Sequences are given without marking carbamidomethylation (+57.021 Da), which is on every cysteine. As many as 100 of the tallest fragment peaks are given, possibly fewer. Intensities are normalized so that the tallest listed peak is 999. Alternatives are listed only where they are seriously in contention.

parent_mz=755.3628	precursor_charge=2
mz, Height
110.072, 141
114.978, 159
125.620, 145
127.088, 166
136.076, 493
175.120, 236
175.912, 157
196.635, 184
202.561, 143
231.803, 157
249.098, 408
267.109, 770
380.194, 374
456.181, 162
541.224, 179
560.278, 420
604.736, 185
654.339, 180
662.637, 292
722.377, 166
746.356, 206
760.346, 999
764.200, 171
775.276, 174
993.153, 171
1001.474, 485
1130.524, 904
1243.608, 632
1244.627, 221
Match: EHLEQLPTEEER (90%)
Modifications: none
Elemental formula: C63H100N18O25
Error: +0.2 ppm
Intensity explained: 57%
Backbone bonds with an ion: 5 of 11
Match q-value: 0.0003
Neutral mass: 1508.711 Da
Residues whose order the peaks leave open: E1-H2, Q5-L6, P7-E11
Peak assignments:
110.072 → imm H
175.120 → y1
249.098 → b2-H2O
267.109 → b2
380.194 → b3
746.356 → p-H2O^2
760.346 → y6
1001.474 → y8
1130.524 → y9
1243.608 → y10

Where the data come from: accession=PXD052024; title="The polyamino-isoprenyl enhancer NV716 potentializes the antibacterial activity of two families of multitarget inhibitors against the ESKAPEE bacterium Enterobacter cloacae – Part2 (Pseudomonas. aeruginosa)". The sample comes from Pseudomonas aeruginosa BWHPSA046. Sample conditions: strain: PAO1; material: total cell lysate; extract: streptavidin enrichment of desthiobiotin-clicked proteins. The digesting enzyme was trypsin. Instrument of acquisition: Q Exactive Plus. Note that fragments of known charge are reported as if singly charged.